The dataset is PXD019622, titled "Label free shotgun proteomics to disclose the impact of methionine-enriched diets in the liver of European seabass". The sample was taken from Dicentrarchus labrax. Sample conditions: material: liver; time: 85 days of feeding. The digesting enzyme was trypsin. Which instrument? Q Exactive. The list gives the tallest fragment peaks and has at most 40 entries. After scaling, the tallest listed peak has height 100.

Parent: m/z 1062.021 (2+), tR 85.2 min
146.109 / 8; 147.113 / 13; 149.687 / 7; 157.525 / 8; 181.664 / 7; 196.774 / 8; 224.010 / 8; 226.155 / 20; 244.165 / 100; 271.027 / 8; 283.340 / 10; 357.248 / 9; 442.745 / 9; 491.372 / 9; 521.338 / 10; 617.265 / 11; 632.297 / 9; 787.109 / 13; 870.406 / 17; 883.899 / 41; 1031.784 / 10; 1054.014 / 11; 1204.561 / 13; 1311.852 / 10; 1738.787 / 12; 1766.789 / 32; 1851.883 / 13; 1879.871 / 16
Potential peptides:
#1 TASYGHFGRPEFTWEIPK: 0.60
Fragment annotation:
* 147.11 = y1+
* 226.16 = y2-H2O+
* 244.17 = y2+
* 357.25 = y3+
* 617.27 = b6+
* 883.90 = b15++
* 1738.79 = a15+
* 1766.79 = b15+
* 1851.88 = a16+
* 1879.87 = b16+